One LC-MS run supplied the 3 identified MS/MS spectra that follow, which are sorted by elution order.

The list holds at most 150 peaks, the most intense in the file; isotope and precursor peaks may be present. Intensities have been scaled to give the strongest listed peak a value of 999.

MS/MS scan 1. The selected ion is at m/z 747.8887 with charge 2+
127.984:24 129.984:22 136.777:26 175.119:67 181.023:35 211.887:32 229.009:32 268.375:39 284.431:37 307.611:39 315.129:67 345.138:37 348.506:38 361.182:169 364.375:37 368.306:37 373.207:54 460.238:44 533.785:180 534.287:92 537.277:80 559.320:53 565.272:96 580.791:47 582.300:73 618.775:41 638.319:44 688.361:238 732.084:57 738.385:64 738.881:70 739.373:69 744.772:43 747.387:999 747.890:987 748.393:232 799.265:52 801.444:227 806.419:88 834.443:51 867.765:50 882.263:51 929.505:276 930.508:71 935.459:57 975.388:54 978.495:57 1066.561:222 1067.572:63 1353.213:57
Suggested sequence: LGQEHQIEVVGER with an M+1 precursor (near certain)
Modifications: none
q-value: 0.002
Peaks accounted for:
y1 175.119
y3 361.182
y5 559.320
y6 688.361
y7 801.444
y8 929.505
y9 1066.561
y9++ 533.785
b5 565.272
b7 806.419
b8 935.459
a5 537.277
prec-H2O++ 738.385
prec-NH3++ 738.881
prec++ 747.387
int(GQE) 315.129
y9++ 13C 534.287
prec++ 13C 747.890
prec++ 13C2 748.393
y8 13C 930.508
y9 13C 1067.572

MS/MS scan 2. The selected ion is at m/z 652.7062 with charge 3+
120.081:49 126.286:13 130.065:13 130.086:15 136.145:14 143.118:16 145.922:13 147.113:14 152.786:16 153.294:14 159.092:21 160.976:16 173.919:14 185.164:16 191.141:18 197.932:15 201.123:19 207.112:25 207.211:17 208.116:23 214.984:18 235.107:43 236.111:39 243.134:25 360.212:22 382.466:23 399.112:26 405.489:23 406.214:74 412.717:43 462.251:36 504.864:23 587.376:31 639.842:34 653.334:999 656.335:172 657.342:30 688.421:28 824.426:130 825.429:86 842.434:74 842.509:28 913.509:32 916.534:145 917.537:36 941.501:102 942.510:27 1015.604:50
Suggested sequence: RVPTSDVSVVDLTVELVK (very likely)
Modifications: none
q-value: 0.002
Peaks accounted for:
y1 147.113
y5 587.376
y6 688.421
y8 916.534
y9 1015.604
b6 656.335
b8 842.434
b9 941.501
y1-NH3 130.086
b2-NH3++ 120.081
b8-H2O 824.426
b8-H2O++ 412.717
b9-H2O++ 462.251
a9 913.509
int(TV) 201.123
int(EL) 243.134
b6 13C 657.342
b8-H2O 13C 825.429
y8 13C 917.537
b9 13C 942.510

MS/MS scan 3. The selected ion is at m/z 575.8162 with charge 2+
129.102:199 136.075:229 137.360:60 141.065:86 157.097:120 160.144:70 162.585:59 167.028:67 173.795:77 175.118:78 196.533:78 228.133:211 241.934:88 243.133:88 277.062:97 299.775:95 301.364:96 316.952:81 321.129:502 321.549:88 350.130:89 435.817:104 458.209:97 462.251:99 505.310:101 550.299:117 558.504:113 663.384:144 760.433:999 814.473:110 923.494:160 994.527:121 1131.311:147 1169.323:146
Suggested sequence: GVAYPLDLFR (near certain)
Modifications: none
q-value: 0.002
Peaks accounted for:
y1 175.118
y4 550.299
y5 663.384
y6 760.433
y7 923.494
y7++ 462.251
y8 994.527
b2 157.097
b3 228.133
a2 129.102
imm Y 136.075

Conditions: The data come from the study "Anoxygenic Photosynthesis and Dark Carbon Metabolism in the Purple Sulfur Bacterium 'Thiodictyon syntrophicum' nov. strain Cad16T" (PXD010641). The sample was obtained from Candidatus Thiodictyon syntrophicum str. Cad16. Purple sulfur bacterium str. Cad16T cultures were incubated in dialysis bags in the Lake Cadagno chemocline for three months. Samples were taken during day (light) and night (dark) to compare the proteome by label-free quantitative proteomics. Conditions of this sample: strain: Cad16T; genome: GCA_002813775.1; material: cells from in situ dialysis bag culture; medium: autotrophic Pfennig's medium II; setting: Lake Cadagno chemocline, in situ. Proteolytic enzyme: trypsin. Setup: Q Exactive, HCD.